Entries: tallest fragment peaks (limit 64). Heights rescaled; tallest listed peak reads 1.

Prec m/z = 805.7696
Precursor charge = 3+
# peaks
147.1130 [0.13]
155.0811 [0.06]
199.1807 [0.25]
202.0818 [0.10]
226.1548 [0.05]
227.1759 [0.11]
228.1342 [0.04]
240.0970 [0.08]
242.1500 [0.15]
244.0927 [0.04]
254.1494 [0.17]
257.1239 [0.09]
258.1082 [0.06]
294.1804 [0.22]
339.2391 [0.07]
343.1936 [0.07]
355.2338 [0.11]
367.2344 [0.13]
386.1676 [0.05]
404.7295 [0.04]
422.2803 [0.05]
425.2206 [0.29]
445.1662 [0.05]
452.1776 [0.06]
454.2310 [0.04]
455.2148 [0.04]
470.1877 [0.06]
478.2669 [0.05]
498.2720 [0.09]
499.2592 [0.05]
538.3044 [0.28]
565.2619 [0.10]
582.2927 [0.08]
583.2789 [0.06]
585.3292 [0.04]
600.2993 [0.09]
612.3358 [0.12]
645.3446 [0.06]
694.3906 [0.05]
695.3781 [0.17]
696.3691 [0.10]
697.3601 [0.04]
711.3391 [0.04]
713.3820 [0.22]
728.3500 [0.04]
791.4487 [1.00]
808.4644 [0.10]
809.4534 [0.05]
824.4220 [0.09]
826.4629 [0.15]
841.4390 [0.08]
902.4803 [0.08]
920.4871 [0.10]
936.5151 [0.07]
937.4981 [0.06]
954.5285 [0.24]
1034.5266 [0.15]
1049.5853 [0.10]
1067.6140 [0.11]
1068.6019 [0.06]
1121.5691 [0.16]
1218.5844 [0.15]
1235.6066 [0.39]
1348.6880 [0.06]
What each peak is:
m/z 147.1130: y1
m/z 294.1804: y2
m/z 425.2206: y3
m/z 538.3044: y4
m/z 694.3906: y6
m/z 791.4487: y7
m/z 920.4871: y8
m/z 1034.5266: y9
m/z 1121.5691: y10
m/z 1235.6066: y11
m/z 1348.6880: y12
m/z 902.4803: y16²⁺
m/z 227.1759: b2
m/z 355.2338: b3
m/z 612.3358: b5
m/z 713.3820: b6
m/z 826.4629: b7
m/z 954.5285: b8
m/z 1067.6140: b9
m/z 1218.5844: y11-NH3
m/z 695.3781: b6-H2O
m/z 808.4644: b7-H2O
m/z 809.4534: b7-NH3
m/z 936.5151: b8-H2O
m/z 937.4981: b8-NH3
m/z 1049.5853: b9-H2O
m/z 199.1807: a2
m/z 155.0811: int. PG
m/z 202.0818: int. NS
m/z 228.1342: int. IN
m/z 240.0970: int. QE-H2O
m/z 242.1500: int. IQ
m/z 244.0927: int. NE
m/z 254.1494: int. PGV
m/z 257.1239: int. QQ
m/z 258.1082: int. QE
m/z 367.2344: int. PGVI
m/z 386.1676: int. QQE
m/z 445.1662: int. NSNE
m/z 498.2720: int. PGVIM
m/z 645.3446: int. PGVIMF
Putative peptide: IIQQETLQLINSNEPGVIMFK (firm)
Modified residues: none
Formula: C108H179N27O33S
Explained intensity: 81%
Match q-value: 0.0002
Protein: Mediator of RNA polymerase II transcription subunit 14 (MED14, O60244)
Residues: 1223-1243
Neutral mass: 2414.287 Da
Order taken from the database: Q4-E5, G16-V17

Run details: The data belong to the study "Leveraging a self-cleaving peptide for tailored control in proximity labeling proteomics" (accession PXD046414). The sample was prepared from Homo sapiens. Sample conditions: material: cells; extract: streptavidin pull-down of biotinylated proteins. Enzyme used for proteolysis: trypsin. Data acquired on Q Exactive HF. Charge deconvolution was applied to those fragments whose charge was readable.